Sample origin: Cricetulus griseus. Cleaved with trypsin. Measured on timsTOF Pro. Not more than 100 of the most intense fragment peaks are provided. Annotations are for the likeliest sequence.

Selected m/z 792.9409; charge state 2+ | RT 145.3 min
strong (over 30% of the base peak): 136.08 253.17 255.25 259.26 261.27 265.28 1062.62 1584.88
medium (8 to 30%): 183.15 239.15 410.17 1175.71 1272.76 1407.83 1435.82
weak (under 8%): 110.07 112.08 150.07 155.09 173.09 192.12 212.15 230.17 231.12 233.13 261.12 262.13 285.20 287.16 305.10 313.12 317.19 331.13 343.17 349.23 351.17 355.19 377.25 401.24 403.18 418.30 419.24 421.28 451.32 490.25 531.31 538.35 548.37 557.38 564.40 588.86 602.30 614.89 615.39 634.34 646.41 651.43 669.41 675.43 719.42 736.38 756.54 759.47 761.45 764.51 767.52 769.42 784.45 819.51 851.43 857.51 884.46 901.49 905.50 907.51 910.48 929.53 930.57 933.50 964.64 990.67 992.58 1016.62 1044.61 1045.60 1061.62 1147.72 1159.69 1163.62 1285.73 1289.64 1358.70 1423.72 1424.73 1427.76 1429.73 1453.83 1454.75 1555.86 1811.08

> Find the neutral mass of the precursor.
The expression (m/z − 1.00728) × 2 evaluates to 1583.867 Da.

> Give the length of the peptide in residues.
10 amino acid residues.

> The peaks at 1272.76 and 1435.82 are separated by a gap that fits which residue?
The step is 163.06; tyrosine (Y) has residue mass 163.06 and matches it.

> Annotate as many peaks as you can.
y2 = 313.12; y3 = 410.17; b1 = 418.30; b6 = 1062.62; b7 = 1175.71; b8 = 1272.76; b9 = 1435.82; b2-NH3 = 557.38; b4-NH3 = 767.52; b5-NH3 = 930.57; b6-H2O = 1044.61; b6-NH3 = 1045.60; a7 = 1147.72; a9 = 1407.83; parent = 1584.88; immonium R-NH3 = 112.08; immonium Y = 136.08

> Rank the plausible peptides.
- [TMTpro]-LRPLYDIPYM (prob. 0.95)

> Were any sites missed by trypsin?
None present.

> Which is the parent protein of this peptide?
Staphylococcal nuclease domain-containing protein (Snd1, A0A9J7JA06), residues 390 to 399; it is shared, with other genes numbering 1.